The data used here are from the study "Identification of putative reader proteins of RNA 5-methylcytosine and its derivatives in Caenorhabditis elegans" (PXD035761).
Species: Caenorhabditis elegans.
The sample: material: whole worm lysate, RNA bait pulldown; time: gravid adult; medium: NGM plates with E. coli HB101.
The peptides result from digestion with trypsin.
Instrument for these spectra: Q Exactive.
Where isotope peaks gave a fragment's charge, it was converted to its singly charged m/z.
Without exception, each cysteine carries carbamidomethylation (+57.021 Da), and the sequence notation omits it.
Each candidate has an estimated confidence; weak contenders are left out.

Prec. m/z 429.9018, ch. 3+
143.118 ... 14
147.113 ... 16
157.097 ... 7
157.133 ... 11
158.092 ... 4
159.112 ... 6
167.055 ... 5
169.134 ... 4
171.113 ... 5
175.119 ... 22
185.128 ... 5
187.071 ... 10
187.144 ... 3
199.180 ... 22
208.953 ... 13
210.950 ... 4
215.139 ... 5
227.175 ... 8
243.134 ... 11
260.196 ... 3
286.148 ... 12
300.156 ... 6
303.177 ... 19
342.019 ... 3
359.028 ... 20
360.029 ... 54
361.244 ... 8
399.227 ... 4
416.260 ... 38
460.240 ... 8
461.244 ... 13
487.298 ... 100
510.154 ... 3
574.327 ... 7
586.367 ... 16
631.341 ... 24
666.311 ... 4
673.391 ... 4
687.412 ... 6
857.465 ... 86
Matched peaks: b2 = 157.097; y1-NH3 = 158.092; y1 = 175.119; y2-NH3 = 286.148; internal GEL = 300.156; y2 = 303.177; b4 = 399.227; y3 = 416.260; y4 = 487.298; y5 = 586.367
Interpretation: VGELESSVALQR (firm)
Modified residues: none; Theoretical neutral mass: 1286.6830 Da; Precursor error: +0.4 ppm; Backbone bonds with an ion: 7 of 11